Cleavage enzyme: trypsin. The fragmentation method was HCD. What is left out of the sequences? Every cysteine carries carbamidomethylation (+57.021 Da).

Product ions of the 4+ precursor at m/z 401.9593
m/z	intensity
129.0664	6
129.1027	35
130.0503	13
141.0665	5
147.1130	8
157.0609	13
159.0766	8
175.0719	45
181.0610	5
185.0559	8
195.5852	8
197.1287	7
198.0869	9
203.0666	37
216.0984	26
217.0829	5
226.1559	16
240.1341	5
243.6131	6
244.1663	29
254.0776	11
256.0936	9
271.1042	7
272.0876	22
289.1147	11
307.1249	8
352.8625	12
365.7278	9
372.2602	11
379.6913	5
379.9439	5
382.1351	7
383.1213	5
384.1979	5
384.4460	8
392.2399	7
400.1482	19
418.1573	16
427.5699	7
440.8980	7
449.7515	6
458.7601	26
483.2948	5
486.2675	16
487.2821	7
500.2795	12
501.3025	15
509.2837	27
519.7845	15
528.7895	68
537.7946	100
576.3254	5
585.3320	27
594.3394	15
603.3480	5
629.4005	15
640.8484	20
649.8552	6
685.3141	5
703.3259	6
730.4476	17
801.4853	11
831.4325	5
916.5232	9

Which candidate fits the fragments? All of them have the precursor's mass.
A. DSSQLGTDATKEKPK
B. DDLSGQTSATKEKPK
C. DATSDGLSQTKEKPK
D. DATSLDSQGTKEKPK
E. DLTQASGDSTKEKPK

It is A, DSSQLGTDATKEKPK. The number of matched b and y ions is 14 for A, 8 for B, 7 for C, 7 for D and 7 for E.

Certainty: 99%
Explained peaks: y1-H2O = 129.1027 | int(GT-H2O) = 141.0665 | y1 = 147.1130 | int(GT) = 159.0766 | a2 = 175.0719 | b2-H2O = 185.0559 | int(SQ-H2O) = 198.0869 | b2 = 203.0666 | int(SQ) = 216.0984 | int(TD) = 217.0829 | y2-H2O = 226.1559 | y2 = 244.1663 | b3-H2O = 272.0876 | y6^2 = 365.7278 | y3 = 372.2602 | y7-H2O^2 = 392.2399 | b4-H2O = 400.1482 | b4 = 418.1573 | y8-H2O^2 = 449.7515 | y8^2 = 458.7601 | y4-H2O = 483.2948 | y9-H2O^2 = 500.2795 | y4 = 501.3025 | y9^2 = 509.2837 | y10-H2O^2 = 528.7895 | y10^2 = 537.7946 | y11-H2O^2 = 585.3320 | y11^2 = 594.3394 | y5 = 629.4005 | y12-NH3^2 = 649.8552 | y6 = 730.4476 | y7 = 801.4853